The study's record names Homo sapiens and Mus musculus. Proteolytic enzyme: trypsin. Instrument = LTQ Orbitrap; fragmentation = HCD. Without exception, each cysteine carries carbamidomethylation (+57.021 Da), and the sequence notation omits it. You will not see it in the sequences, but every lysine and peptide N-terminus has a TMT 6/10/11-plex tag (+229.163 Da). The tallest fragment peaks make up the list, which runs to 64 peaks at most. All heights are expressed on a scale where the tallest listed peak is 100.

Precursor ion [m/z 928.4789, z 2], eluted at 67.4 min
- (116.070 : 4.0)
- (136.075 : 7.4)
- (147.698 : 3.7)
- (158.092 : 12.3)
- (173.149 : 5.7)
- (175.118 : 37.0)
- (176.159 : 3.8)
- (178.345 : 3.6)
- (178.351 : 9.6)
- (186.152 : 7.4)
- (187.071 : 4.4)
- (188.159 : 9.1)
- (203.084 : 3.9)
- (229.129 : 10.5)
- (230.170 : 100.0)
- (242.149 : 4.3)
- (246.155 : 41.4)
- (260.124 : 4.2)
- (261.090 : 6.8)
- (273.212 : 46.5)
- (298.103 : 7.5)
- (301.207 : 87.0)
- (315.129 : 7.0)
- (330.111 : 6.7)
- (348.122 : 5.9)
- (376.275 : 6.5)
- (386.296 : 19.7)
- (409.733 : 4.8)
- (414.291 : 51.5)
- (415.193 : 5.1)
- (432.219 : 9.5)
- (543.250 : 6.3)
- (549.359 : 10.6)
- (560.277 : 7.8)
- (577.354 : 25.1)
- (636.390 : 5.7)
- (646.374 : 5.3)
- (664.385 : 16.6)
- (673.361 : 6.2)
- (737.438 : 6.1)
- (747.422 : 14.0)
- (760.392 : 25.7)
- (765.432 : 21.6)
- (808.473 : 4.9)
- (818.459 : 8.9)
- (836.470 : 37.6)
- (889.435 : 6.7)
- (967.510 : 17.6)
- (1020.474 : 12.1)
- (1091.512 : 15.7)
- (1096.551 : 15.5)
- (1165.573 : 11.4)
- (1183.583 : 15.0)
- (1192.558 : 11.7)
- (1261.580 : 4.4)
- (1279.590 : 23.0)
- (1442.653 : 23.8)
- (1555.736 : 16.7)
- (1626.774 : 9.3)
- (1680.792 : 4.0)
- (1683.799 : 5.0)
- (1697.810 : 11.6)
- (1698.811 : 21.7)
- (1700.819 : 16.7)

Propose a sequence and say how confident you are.
1. ALYSTAMESIQGEAR: probable, 90%

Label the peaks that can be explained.
230.170 whole tag
301.207 b1
414.291 b2
273.212 a1
246.155 y2
836.470 b6
175.118 y1
760.392 y7
577.354 b3
1442.653 y13
1279.590 y12
765.432 b5
386.296 a2
967.510 b7
1555.736 y14
664.385 b4
1091.512 y10
1096.551 b8
1183.583 b9
747.422 b5-H2O
158.092 y1-NH3
1020.474 y9
1192.558 y11
1165.573 b9-H2O
549.359 a3
229.129 y2-NH3
432.219 y4
818.459 b6-H2O
560.277 y5
136.075 Imm-Y
315.129 QGE internal
261.090 ME internal
330.111 MES-H2O internal
889.435 y8
543.250 y5-NH3
673.361 y6
737.438 a5
348.122 MES internal
636.390 a4
646.374 b4-H2O
415.193 y4-NH3
808.473 a6
1261.580 y12-H2O
187.071 GE internal
242.149 IQ internal
260.124 STA internal
203.084 AM internal